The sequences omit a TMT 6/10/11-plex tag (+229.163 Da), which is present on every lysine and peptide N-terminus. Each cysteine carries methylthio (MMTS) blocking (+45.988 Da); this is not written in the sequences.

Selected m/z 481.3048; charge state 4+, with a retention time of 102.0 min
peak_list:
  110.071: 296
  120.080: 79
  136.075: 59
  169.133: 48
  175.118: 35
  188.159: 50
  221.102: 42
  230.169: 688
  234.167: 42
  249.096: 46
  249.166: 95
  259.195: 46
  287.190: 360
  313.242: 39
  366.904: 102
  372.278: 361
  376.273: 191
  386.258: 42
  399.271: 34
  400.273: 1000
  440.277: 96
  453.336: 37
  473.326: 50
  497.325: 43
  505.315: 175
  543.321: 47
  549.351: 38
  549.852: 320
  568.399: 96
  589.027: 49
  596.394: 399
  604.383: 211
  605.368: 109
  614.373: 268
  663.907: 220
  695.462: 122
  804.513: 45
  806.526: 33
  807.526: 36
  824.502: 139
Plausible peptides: {"GIPVVEHKVEK": "99%"}
Modifications: only the fixed ones
Formula: C80[13C]12H155N18[15N]3O22
Monoisotopic mass: 1921.1969 Da
Mass error: -3.5 ppm
Explained intensity: 85%
Bonds covered: 9 of 10
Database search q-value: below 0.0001
Neutral mass: 1921.190 Da
Order not fixed by the main ion series: H7-K8
Peak identities:
mz,ion
110.071,immonium H
230.169,tag ion
259.195,a1+
287.190,b1+
366.904,y5+++
372.278,a2+
376.273,y1+
400.273,b2+
440.277,b8+++
497.325,b3+
505.315,y2+
549.852,y5++
568.399,a4+
596.394,b4+
604.383,y3+
605.368,y6-H2O++
614.373,y6++
663.907,y7++
695.462,b5+
824.502,b6+

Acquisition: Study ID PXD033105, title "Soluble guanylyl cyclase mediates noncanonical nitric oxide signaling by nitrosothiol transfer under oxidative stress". The study's record names Mus musculus and Rattus norvegicus. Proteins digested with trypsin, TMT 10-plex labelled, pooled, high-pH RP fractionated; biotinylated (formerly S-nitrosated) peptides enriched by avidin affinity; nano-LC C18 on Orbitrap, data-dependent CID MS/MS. Digestion of the proteins employed trypsin. Spectrometer: Q Exactive HF.